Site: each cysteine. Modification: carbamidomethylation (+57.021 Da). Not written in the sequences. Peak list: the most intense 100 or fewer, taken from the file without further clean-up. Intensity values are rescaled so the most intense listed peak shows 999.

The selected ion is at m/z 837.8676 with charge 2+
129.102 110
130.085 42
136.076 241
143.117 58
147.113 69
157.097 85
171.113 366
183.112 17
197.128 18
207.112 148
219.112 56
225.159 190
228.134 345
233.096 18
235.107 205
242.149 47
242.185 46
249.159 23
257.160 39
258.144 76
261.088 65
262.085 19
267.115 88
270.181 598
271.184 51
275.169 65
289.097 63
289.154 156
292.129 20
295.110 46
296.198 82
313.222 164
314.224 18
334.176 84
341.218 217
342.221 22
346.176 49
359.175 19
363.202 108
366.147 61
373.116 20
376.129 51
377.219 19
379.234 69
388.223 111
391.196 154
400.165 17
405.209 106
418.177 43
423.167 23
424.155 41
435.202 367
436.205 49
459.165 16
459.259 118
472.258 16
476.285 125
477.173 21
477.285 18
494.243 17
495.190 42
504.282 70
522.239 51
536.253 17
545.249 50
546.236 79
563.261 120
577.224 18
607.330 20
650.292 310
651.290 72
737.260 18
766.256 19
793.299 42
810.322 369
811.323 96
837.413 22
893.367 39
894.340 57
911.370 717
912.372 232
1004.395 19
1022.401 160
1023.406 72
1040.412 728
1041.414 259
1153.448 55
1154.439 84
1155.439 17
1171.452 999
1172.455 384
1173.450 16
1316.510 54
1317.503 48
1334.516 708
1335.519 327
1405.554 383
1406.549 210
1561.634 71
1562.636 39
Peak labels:
y1-H2O 129.102
y1-NH3 130.085
imm(Y) 136.076
a2 143.117
y1 147.113
int. GV 157.097
b2 171.113
int. AY-CO 207.112
int. GVA 228.134
int. ME-CO 233.096
int. AY 235.107
a3 242.185
y2-H2O 257.160
y2-NH3 258.144
int. ME 261.088
int. TC 262.085
int. YM-CO 267.115
b3 270.181
b3 isotope 271.184
y2 275.169
int. QC 289.097
int. YM 295.110
a4 313.222
a4 isotope 314.224
int. VAY 334.176
b4 341.218
b4 isotope 342.221
int. AYM 366.147
int. CSQ 376.129
int. GVAY 391.196
y3-NH3 418.177
int. YME 424.155
y3 435.202
y3 isotope 436.205
a5 476.285
int. TCSQ 477.173
a5 isotope 477.285
int. AYME 495.190
b5 504.282
y4-H2O 545.249
y4-NH3 546.236
y4 563.261
y9-H2O^2 577.224
y5 650.292
y5 isotope 651.290
y6-NH3 793.299
y6 810.322
y6 isotope 811.323
y7-H2O 893.367
y7-NH3 894.340
y7 911.370
y7 isotope 912.372
y8-H2O 1022.401
y8-H2O isotope 1023.406
y8 1040.412
y8 isotope 1041.414
y9-H2O 1153.448
y9 1171.452
y9 isotope 1172.455
y9 2nd isotope 1173.450
y10-H2O 1316.510
y10-H2O isotope 1317.503
y10 1334.516
y10 isotope 1335.519
y11 1405.554
y11 isotope 1406.549
y13 1561.634
y13 isotope 1562.636
Best candidate: IGVAYMETCSQCQK
Chance of being right: 99%
Not ruled out: none
Formula: C68H111N19O24S3

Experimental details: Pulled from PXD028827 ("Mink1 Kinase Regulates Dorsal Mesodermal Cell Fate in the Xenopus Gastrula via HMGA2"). The origin of the sample is Xenopus tropicalis. Experimental condition: material: whole embryo lysate, soluble fraction; genotype: wild type; treatment: uninjected control; time: stage 12. The instrument used was LTQ Orbitrap Elite.